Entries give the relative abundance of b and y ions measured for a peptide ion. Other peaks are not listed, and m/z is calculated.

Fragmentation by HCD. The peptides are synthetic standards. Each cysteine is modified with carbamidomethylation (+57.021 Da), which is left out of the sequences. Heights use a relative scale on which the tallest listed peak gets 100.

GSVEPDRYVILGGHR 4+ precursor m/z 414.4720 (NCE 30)
145.061 12 b2
156.593 3 y2^2
175.119 18 y1
185.103 3 y3^2
213.614 5 y4^2
270.156 10 y5^2
312.178 4 y2
369.199 11 y3
426.221 100 y4
428.239 7 y11^3
535.815 8 y9^2
539.305 59 y5
593.328 4 y10^2
641.854 69 y11^2
652.389 16 y6
706.376 7 y12^2
914.521 2 y8
1003.484 2 b9

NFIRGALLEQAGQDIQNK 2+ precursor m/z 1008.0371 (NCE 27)
261.156 86 y2
389.214 68 y3
502.298 100 y4
531.304 17 b4
659.362 14 b6
757.392 37 b14^2
772.446 55 b7
802.405 38 y7
873.442 47 y8
877.963 14 b16^2
885.531 69 b8
934.984 37 b17^2
1001.501 55 y9
1014.573 77 b9
1130.544 41 y10
1142.632 41 b10
1213.669 63 b11
1270.690 21 b12
1398.749 19 b13
1513.776 58 b14

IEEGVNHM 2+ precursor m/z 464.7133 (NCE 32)
243.134 90 b2
287.117 100 y2
401.160 90 y3
557.250 57 y5
686.293 99 y6
815.335 63 y7

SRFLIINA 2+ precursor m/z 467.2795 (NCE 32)
204.098 24 y2
244.140 4 b2
317.182 2 y3
391.209 5 b3
504.293 42 b4
617.377 100 b5
730.461 33 b6
844.504 6 b7

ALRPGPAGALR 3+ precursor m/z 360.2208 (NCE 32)
175.119 28 y1
185.128 3 b2
248.156 3 b5^2
288.203 10 y2
292.679 4 y6^2
296.682 5 b6^2
341.230 16 b3
359.240 5 y3
369.716 2 y8^2
416.262 57 y4
438.282 2 b4
447.767 20 y9^2
487.299 40 y5
495.304 100 b5
504.309 17 y10^2
584.352 4 y6
641.373 6 y7
720.415 3 b8
738.426 9 y8

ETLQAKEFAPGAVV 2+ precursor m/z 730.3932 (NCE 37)
118.086 16 y1
217.155 99 y2
231.098 43 b2
344.182 14 b3
345.213 3 y4
442.266 100 y5
472.240 28 b4
509.764 5 b9^2
513.303 9 y6
543.277 30 b5
671.372 12 b6
800.415 36 b7
917.509 5 y9
947.483 26 b8
1018.520 41 b9
1172.595 12 b11
1243.632 16 b12

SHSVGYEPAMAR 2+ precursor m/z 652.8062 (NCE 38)
175.119 15 y1
225.098 100 b2
246.156 3 y2
312.130 25 b3
377.197 2 y3
545.286 46 y5
674.329 6 y6
837.392 7 y7
894.414 39 y8
993.482 26 y9
1080.514 51 y10

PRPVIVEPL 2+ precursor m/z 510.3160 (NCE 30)
132.102 7 y1
229.155 100 y2
254.161 5 b2
282.187 5 b5^2
331.721 3 b6^2
358.197 1 y3
396.242 4 b7^2
444.769 2 b8^2
450.282 2 b4
563.366 12 b5
662.435 16 b6
791.477 70 b7

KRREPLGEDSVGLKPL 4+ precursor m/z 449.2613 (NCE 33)
132.102 5 y1
229.155 43 y2
235.670 3 y4^2
264.181 4 y5^2
285.677 1 b4^2
313.715 3 y6^2
357.250 22 y3
361.196 3 b9^3
390.207 8 b10^3
390.746 3 b6^2
419.256 7 b7^2
441.304 3 b3
483.778 21 b8^2
527.355 41 y5
541.291 100 b9^2
584.807 83 b10^2
626.424 3 y6
634.341 4 b11^2
662.852 4 b12^2

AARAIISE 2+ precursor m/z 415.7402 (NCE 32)
143.081 1 b2
148.060 77 y1
235.092 78 y2
242.156 2 b5^2
299.183 13 b3
348.177 2 y3
370.220 21 b4
483.304 100 b5
596.388 72 b6
683.420 18 b7
688.399 2 y6
759.436 2 y7

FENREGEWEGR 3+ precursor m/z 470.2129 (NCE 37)
175.119 31 y1
232.140 99 y2
277.118 9 b2
361.183 48 y3
509.739 9 y8^2
547.262 63 y4
566.760 100 y9^2
631.281 81 y10^2
676.305 10 y5
733.326 47 y6
862.369 46 y7
1048.448 2 b8